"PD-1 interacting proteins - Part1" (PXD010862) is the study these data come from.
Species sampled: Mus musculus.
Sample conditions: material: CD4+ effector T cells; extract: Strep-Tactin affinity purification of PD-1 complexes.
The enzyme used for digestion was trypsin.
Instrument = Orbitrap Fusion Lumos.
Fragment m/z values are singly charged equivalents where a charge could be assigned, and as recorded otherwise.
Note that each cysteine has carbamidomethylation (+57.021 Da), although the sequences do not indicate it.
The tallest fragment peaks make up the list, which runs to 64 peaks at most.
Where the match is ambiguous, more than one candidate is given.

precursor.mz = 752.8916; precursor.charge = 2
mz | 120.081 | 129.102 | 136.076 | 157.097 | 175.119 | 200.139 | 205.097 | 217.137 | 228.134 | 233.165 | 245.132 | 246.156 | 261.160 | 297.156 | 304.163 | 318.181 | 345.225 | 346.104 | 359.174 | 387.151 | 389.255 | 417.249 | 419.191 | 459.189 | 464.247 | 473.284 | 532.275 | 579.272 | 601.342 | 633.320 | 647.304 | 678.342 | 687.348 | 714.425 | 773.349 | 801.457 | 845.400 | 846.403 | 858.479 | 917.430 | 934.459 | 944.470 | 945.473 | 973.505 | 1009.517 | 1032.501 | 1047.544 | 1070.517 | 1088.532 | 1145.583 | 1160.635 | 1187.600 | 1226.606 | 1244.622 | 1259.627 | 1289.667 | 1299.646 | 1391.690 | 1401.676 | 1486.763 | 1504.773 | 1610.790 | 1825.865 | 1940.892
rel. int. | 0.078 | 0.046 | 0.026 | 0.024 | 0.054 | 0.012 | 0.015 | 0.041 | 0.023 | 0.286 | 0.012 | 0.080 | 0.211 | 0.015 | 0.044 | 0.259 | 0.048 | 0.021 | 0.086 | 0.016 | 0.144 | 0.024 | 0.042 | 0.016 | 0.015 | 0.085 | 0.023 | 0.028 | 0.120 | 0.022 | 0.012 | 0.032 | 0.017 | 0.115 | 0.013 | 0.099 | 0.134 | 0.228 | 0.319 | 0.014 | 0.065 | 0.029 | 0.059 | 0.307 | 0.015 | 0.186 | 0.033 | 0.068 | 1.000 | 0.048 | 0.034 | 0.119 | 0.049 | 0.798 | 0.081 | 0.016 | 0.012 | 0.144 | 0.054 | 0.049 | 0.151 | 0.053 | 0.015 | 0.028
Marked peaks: 175.119 = y1, 246.156 = y2, 345.225 = y3, 473.284 = y4, 601.342 = y5, 714.425 = y6, 801.457 = y7, 858.479 = y8, 973.505 = y9, 1088.532 = y10, 1187.600 = y11, 1244.622 = y12, 1391.690 = y13, 261.160 = b2, 318.181 = b3, 417.249 = b4, 532.275 = b5, 647.304 = b6, 1032.501 = b10, 1259.627 = b12, 1070.517 = y10-H2O, 1226.606 = y12-H2O, 687.348 = y13-H2O^2, 773.349 = b8-H2O, 233.165 = a2, 389.255 = a4, 1504.773 = precursor, 129.102 = int GV-CO, 157.097 = int GV, 200.139 = int QV-CO, 205.097 = int FG, 228.134 = int QV, 304.163 = int FGV, 387.151 = int GVDD, 419.191 = int FGVD, 120.081 = imm(F)
ID: LFGVDDGSLQQVAR
Conf.: 99%
Chemical formula: C65H105N19O22
Theoretical neutral mass: 1503.7682 Da
Precursor mass error: +0.3 ppm
Bond coverage: 13 of 13
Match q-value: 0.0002
Source protein: Immunity-related GTPase family M protein 3 (Igtp, Q9DCE9)
Measured neutral mass: 1503.769 Da
Residues the ladder does not order: none